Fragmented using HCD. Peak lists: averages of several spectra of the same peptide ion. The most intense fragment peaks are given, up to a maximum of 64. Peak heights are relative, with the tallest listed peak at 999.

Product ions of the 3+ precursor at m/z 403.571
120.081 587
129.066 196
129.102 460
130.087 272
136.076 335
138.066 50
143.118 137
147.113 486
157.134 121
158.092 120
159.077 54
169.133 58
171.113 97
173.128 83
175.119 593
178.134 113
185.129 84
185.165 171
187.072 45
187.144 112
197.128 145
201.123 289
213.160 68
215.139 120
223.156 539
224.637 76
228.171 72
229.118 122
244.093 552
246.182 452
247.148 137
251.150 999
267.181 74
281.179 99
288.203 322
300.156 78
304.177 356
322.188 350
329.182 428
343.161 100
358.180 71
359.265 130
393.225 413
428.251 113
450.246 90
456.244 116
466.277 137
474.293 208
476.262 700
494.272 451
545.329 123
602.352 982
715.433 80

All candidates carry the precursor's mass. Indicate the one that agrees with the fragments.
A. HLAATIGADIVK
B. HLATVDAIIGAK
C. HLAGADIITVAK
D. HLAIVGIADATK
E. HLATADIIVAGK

A. Matches among the b and y ions: 11 for A, 3 for B, 4 for C, 3 for D and 5 for E.

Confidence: almost certain
Explained peaks: internal-GA at 129.066, y1-H2O at 129.102, y1-NH3 at 130.087, internal-IG-CO at 143.118, y1 at 147.113, internal-LA-CO at 157.134, internal-AD-CO at 159.077, internal-IG at 171.113, internal-LA at 185.129, internal-IV-CO at 185.165, internal-AD at 187.072, internal-TI-CO at 187.144, internal-TI-H2O at 197.128, internal-DI-CO at 201.123, internal-IV at 213.160, internal-TI at 215.139, a2 at 223.156, y2-H2O at 228.171, internal-DI at 229.118, internal-GAD at 244.093, y2 at 246.182, b2 at 251.150, internal-ADI at 300.156, b3 at 322.188, y3 at 359.265, b4 at 393.225, a5 at 466.277, y4 at 474.293, b5-H2O at 476.262, b5 at 494.272, y5 at 545.329, y6 at 602.352, y7 at 715.433